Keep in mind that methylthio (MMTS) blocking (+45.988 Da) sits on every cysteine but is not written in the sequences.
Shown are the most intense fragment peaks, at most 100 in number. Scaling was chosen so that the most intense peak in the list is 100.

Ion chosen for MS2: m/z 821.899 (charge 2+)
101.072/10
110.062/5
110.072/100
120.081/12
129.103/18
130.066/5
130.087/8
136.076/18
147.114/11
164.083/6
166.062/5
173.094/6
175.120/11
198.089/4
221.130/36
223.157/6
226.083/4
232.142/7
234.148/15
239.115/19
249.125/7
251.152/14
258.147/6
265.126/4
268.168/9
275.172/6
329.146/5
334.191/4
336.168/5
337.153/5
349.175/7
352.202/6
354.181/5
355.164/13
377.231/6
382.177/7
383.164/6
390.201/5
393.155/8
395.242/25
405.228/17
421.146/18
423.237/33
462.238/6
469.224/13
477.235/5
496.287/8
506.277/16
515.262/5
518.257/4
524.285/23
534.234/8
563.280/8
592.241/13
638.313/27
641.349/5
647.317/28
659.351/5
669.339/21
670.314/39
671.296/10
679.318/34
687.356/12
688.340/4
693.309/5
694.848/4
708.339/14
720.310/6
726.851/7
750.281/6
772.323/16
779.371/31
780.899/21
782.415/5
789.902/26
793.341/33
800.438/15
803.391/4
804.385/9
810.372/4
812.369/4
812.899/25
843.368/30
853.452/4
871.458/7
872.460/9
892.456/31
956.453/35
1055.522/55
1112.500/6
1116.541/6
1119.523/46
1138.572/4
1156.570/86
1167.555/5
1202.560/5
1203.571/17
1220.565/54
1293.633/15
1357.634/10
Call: ATIHTYLATSDM(+15.99)FR
Match confidence: secure
Molecular formula: C72H111N19O23S | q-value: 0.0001 | Measured neutral mass: 1641.783 Da
Peak annotations:
ion	m/z
y1	175.120
y3	469.224
y5	671.296
y6	772.323
y7	843.368
y8	956.453
y9	1119.523
y10	1220.565
y11	1357.634
y11++	679.318
b2	173.094
b4	423.237
b5	524.285
b6	687.356
b7	800.438
b8	871.458
y6-CH4SO	708.339
y7-CH4SO	779.371
y8-CH4SO	892.456
y9-CH4SO	1055.522
y10-H2O	1202.560
y11-CH4SO	1293.633
y11-CH4SO++	647.317
y11-H2O++	670.314
y12-H2O++	726.851
b3-H2O	268.168
b4-H2O	405.228
b5-H2O	506.277
b6-H2O	669.339
b7-H2O	782.415
b8-H2O	853.452
b11-H2O	1156.570
a4	395.242
a5	496.287
a6	659.351
p-CH4SO++	789.902
p-H2O++	812.899
int IH-CO	223.157
int HT	239.115
int IH	251.152
int TIH-H2O	334.191
int TIH	352.202
int IHTY	515.262
H immonium	110.072
F immonium	120.081
Y immonium	136.076

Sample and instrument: Sample organism: Saccharomyces cerevisiae. Experimental condition: material: mitochondria; method: Orbitrap Exploris 480, DDA positive mode. The peptides result from digestion with trypsin.